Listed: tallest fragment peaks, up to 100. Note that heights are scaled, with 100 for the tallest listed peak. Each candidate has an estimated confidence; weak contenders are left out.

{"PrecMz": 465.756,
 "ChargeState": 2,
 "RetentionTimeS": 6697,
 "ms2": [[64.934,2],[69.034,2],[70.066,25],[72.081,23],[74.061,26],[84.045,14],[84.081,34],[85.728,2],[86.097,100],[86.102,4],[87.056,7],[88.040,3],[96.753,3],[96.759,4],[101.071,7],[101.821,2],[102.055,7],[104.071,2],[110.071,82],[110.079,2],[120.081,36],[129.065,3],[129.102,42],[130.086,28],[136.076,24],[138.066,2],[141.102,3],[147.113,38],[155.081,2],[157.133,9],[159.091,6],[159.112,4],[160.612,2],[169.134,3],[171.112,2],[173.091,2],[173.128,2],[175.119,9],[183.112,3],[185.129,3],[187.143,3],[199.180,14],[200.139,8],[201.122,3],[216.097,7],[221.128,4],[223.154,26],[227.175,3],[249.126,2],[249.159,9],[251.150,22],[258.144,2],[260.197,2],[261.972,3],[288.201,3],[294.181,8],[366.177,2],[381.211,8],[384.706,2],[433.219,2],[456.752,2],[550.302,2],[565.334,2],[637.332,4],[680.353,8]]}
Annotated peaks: 147.11 y(1) +K, 294.18 y(2) +F, 381.21 y(3) +S, 565.33 y(5) +LA, 251.15 b(2) +HL, 366.18 b(3) +D, 550.30 b(5) +LA, 637.33 b(6) +S, 129.10 y(1)-H2O, 130.09 y(1)-NH3, 223.15 a(2), 456.75 p-H2O^2+, 157.13 LA-CO internal, 185.13 LA internal, 84.08 imm(K-NH3), 86.10 imm(L/I), 88.04 imm(D), 110.07 imm(H), 120.08 imm(F)
Best candidate: HLDLASFK, probability 99%
Elemental formula: C43H67N11O12; Monoisotopic mass: 929.4971 Da; Matched intensity: 63%; Protein: Retinol dehydrogenase 14 (TRIADDRAFT_28989, B3S538); Location: 81-88; Measured neutral mass: 929.497 Da

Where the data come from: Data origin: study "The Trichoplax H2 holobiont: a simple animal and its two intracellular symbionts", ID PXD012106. The origin of the sample is Trichoplax sp. H2. Protein digestion was performed with trypsin. Fragmentation was carried out by HCD, with Q Exactive as the instrument.